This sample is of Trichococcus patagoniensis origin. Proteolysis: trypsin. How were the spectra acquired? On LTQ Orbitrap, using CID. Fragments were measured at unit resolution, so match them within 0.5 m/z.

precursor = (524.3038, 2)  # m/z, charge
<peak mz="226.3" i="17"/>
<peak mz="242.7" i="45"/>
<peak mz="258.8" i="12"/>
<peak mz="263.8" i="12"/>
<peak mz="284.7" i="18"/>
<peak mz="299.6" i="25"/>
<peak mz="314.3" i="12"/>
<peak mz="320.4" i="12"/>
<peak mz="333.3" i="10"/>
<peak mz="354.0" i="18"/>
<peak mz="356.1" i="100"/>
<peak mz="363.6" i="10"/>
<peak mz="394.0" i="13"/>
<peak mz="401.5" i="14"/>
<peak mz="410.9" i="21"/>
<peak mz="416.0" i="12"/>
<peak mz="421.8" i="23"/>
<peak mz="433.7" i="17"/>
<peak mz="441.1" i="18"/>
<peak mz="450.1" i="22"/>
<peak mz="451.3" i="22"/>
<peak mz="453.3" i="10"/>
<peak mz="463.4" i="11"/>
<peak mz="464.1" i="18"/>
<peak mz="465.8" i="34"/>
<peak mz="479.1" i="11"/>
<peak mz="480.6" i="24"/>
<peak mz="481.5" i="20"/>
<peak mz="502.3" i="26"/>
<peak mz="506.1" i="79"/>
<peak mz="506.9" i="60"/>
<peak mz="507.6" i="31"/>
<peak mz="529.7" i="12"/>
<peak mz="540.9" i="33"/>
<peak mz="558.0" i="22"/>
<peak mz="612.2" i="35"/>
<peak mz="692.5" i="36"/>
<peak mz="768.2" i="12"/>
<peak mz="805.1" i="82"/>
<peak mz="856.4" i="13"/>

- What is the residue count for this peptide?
  It has 8 residues.

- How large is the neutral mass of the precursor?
  It is 1046.593 Da, since (m/z − 1.00728) × 2 gives that value.

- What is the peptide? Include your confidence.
  NQIYQLLR
Conf.: 0.95

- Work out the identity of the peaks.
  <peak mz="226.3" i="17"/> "unknown"
<peak mz="242.7" i="45"/> "b2"
<peak mz="258.8" i="12"/> "unknown"
<peak mz="263.8" i="12"/> "unknown"
<peak mz="284.7" i="18"/> "unknown"
<peak mz="299.6" i="25"/> "unknown"
<peak mz="314.3" i="12"/> "unknown"
<peak mz="320.4" i="12"/> "unknown"
<peak mz="333.3" i="10"/> "unknown"
<peak mz="354.0" i="18"/> "unknown"
<peak mz="356.1" i="100"/> "b3"
<peak mz="363.6" i="10"/> "unknown"
<peak mz="394.0" i="13"/> "unknown"
<peak mz="401.5" i="14"/> "unknown"
<peak mz="410.9" i="21"/> "unknown"
<peak mz="416.0" i="12"/> "unknown"
<peak mz="421.8" i="23"/> "unknown"
<peak mz="433.7" i="17"/> "unknown"
<peak mz="441.1" i="18"/> "unknown"
<peak mz="450.1" i="22"/> "unknown"
<peak mz="451.3" i="22"/> "unknown"
<peak mz="453.3" i="10"/> "unknown"
<peak mz="463.4" i="11"/> "unknown"
<peak mz="464.1" i="18"/> "unknown"
<peak mz="465.8" i="34"/> "unknown"
<peak mz="479.1" i="11"/> "unknown"
<peak mz="480.6" i="24"/> "unknown"
<peak mz="481.5" i="20"/> "unknown"
<peak mz="502.3" i="26"/> "unknown"
<peak mz="506.1" i="79"/> "unknown"
<peak mz="506.9" i="60"/> "unknown"
<peak mz="507.6" i="31"/> "unknown"
<peak mz="529.7" i="12"/> "unknown"
<peak mz="540.9" i="33"/> "unknown"
<peak mz="558.0" i="22"/> "unknown"
<peak mz="612.2" i="35"/> "unknown"
<peak mz="692.5" i="36"/> "y5"
<peak mz="768.2" i="12"/> "unknown"
<peak mz="805.1" i="82"/> "y6"
<peak mz="856.4" i="13"/> "unknown"

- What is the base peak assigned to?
  m/z 356.1 = b3; the first 3 residues (NQI), charge 1+.

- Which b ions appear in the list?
  b2 and b3.

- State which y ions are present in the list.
  y5 and y6.